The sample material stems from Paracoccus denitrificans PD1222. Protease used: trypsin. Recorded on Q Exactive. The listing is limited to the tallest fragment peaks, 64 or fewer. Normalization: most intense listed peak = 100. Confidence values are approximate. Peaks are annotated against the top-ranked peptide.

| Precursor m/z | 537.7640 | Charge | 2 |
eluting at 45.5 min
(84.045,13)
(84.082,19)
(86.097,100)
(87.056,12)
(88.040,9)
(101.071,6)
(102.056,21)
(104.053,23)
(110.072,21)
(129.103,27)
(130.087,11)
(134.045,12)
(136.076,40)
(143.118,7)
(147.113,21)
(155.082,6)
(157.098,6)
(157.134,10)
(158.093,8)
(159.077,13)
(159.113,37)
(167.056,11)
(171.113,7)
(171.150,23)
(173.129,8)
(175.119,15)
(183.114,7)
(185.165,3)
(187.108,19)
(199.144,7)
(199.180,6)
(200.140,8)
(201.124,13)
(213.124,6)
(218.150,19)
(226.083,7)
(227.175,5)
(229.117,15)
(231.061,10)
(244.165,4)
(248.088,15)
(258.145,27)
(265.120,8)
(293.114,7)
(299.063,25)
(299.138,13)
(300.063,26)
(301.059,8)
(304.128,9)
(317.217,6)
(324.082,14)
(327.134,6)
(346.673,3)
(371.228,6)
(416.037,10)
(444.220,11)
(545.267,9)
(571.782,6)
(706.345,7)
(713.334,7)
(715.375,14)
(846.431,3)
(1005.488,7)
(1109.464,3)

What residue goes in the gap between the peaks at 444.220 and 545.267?
Spacing 101.047 -> threonine (T), residue mass 101.048.

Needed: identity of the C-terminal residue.
Arginine, symbol R.

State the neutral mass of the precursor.
By the relation M = (m/z − 1.00728) × 2, M is 1073.513 Da.

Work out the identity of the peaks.
ion	m/z
y1	175.119
y4	444.220
y5	545.267
y7	715.375
b2	229.117
y1-NH3	158.093
a2	201.124
imm L/I	86.097
imm D	88.040
imm M	104.053

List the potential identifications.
{"LDMGLTPGDR": "99%"}

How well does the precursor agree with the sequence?
Expected m/z 537.7660; deviation -3.8 ppm.

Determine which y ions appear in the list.
y1, y4, y5 and y7.

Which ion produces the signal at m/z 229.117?
It is b2 at m/z 229.117: the first 2 residues (LD), charge 1+.